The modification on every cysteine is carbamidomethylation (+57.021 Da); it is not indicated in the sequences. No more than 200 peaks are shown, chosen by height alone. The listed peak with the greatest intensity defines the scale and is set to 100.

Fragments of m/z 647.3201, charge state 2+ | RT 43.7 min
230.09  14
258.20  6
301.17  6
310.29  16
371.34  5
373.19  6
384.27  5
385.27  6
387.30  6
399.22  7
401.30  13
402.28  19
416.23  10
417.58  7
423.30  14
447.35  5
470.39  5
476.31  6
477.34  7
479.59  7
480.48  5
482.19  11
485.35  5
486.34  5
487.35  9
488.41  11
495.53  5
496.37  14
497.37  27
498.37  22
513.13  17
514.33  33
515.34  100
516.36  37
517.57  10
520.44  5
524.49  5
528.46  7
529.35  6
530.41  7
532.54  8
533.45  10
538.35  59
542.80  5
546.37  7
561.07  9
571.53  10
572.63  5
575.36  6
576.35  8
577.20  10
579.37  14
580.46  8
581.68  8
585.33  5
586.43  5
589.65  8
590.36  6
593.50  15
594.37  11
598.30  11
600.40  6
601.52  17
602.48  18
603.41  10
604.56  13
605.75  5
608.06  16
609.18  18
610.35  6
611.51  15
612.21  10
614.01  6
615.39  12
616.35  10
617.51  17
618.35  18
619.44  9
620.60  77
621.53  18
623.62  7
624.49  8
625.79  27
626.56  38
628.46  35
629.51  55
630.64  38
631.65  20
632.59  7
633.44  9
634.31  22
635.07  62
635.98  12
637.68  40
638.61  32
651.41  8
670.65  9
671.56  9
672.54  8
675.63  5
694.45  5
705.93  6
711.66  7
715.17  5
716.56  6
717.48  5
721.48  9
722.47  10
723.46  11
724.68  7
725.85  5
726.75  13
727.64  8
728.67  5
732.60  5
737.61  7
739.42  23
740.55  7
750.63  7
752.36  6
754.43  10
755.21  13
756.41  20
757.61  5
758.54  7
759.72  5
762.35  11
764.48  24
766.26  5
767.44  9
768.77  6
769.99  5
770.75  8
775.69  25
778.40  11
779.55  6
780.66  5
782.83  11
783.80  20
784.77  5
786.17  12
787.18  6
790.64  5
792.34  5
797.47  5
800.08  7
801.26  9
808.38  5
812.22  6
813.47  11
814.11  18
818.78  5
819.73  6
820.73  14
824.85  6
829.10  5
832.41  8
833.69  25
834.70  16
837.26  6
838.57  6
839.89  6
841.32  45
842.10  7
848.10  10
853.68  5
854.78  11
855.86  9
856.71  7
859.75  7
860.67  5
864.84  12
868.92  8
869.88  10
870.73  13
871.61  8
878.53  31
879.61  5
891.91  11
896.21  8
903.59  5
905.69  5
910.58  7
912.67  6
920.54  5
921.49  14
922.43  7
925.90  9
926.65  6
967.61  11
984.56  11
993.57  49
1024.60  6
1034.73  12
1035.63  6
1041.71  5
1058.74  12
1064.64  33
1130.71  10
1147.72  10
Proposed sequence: DNADNLIDLYK
P(correct): 99%
Not ruled out: none found
Formula: C56H88N14O21; Calculated monoisotopic mass: 1292.6248 Da; Mass error: +0.6 ppm; Cleavages seen: 8 of 10; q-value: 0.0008; Protein match: Glutamyl-tRNA(Gln) amidotransferase subunit A (gatA, O06491); Location: 334-344; Observed mass: 1292.626 Da; Termini: one end was not made by the enzyme; Residues the ladder does not order: D1-N2, Y10-K11
Ions assigned:
310.29 → y2
423.30 → y3
538.35 → y4
651.41 → y5
764.48 → y6
878.53 → y7
993.57 → y8
1064.64 → y9
230.09 → b2
301.17 → b3
416.23 → b4
756.41 → b7
984.56 → b9
633.44 → y5-H2O
399.22 → b4-NH3
757.61 → b7 iso1
879.61 → y7 iso1

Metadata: Sample: Bacillus subtilis subsp. subtilis str. 168. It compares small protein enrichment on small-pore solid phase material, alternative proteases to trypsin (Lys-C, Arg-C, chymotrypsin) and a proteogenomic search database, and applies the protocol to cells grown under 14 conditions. Protease for the digest: trypsin. Fragmentation was carried out by CID. Fragment tolerance: 0.5 m/z.